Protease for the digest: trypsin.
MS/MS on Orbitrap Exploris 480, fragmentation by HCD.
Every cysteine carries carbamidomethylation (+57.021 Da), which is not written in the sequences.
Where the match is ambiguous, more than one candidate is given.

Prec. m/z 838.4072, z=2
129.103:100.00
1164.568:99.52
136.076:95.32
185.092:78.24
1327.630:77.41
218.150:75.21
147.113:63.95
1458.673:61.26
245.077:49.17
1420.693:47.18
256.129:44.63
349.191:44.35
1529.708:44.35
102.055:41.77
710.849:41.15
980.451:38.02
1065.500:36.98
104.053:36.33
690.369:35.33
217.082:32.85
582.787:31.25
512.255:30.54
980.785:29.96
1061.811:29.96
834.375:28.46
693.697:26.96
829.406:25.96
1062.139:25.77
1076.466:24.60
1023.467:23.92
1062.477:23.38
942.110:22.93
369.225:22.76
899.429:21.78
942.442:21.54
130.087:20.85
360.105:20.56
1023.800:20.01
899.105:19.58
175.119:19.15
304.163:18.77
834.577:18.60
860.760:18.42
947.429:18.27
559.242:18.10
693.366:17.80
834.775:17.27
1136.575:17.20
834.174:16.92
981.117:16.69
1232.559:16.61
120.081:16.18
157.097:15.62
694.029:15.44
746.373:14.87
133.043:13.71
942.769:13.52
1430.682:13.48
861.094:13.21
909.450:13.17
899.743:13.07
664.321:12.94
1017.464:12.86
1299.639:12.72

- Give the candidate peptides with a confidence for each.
  [+42.0106]-AAAPSPREENVYMAK, 99%

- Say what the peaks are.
  y1 (147.11), y2 (218.15), y3 (349.19), y4 (512.26), y12 (1420.69), y12(2+) (710.85), y13(2+) (746.37), b2 (185.09), b3 (256.13), b7 (693.37), b10 (1065.50), b11 (1164.57), b11(2+) (582.79), b12 (1327.63), b12(2+) (664.32), b13 (1458.67), b14 (1529.71), y1-H2O (129.10), y1-NH3 (130.09), a2 (157.10), a11 (1136.58), a12 (1299.64), a13 (1430.68), precursor-H2O(2+) (829.41), E immonium (102.06), M immonium (104.05), Y immonium (136.08)

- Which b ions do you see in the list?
  b2, b3, b7, b10, b11, b12, b13 and b14.

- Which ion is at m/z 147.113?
  mz=147.113; ion=y1; description=the last residue (K), charge 1+

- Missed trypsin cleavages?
  Cleavage was missed after R7, for a total of 1.

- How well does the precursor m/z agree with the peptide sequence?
  The error is -2.2 ppm relative to the theoretical m/z of 838.4091.